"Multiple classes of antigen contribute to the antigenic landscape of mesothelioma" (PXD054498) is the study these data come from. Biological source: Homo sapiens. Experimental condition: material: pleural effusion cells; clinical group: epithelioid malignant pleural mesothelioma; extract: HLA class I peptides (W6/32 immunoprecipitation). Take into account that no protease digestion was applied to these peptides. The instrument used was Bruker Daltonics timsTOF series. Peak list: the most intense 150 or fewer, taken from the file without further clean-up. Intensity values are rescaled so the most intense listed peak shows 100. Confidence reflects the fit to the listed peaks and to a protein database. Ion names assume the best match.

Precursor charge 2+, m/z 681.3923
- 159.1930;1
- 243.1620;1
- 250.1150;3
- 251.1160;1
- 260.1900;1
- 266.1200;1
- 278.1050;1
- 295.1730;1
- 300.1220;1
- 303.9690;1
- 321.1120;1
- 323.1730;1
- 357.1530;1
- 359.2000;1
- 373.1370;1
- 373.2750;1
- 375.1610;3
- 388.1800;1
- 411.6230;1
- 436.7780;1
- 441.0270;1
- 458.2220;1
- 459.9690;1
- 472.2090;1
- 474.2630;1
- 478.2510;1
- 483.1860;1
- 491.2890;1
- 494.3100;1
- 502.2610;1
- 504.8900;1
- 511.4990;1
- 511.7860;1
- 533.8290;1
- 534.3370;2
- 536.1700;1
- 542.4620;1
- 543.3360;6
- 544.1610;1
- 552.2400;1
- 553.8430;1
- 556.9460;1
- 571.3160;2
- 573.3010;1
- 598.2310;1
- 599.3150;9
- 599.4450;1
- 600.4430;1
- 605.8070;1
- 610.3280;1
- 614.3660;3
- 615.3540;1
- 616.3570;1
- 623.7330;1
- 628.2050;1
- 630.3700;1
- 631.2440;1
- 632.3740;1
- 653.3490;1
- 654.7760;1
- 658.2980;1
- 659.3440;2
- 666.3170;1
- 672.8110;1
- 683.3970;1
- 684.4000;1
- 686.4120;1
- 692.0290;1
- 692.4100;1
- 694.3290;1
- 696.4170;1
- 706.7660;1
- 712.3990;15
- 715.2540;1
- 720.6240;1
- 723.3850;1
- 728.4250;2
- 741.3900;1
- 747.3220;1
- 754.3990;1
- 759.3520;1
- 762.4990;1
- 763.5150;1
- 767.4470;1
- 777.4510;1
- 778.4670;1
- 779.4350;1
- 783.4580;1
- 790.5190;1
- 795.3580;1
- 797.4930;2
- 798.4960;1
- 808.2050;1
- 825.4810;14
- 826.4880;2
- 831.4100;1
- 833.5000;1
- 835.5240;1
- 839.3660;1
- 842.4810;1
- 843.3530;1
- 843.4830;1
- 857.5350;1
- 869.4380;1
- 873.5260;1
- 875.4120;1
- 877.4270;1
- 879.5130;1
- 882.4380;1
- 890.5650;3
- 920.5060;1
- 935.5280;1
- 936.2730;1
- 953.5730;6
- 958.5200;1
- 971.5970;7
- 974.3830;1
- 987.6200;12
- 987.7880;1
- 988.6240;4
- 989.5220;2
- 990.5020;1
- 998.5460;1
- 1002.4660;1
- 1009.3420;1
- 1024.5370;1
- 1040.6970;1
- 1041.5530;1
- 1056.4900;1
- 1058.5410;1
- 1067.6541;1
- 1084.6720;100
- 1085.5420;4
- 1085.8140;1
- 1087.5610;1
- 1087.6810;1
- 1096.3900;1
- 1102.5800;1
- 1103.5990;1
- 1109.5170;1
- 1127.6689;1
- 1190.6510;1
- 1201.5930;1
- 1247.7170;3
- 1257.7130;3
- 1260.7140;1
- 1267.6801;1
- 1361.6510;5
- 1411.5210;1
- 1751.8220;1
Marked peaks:
260.1900 → y2
373.2750 → y3
599.4450 → y5
762.4990 → y6
890.5650 → y7
987.6200 → y8
494.3100 → y8(2+)
1084.6720 → y9
1247.7170 → y10
278.1050 → b2
375.1610 → b3
472.2090 → b4
989.5220 → b8
1102.5800 → b9
243.1620 → y2-17
873.5260 → y7-17
1067.6541 → y9-17
534.3370 → y9-17(2+)
357.1530 → b3-18
1085.5420 → b9-17
250.1150 → a2
323.1730 → int. PPQ
502.2610 → int. PQYL
599.3150 → int. PPQYL
712.3990 → int. PPQYLI
728.4250 → int. PQYLIL
251.1160 → a2 M+1
600.4430 → y5 M+1
763.5150 → y6 M+1
988.6240 → y8 M+1
1103.5990 → b9 M+1
Rank 1: NYPPQYLILKL, probability 0.99
Modifications: none
Explained intensity: 61%
Cleavages seen: 8 of 10
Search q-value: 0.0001
Protein match: Muskelin (MKLN1, Q9UL63)
Organism: Homo sapiens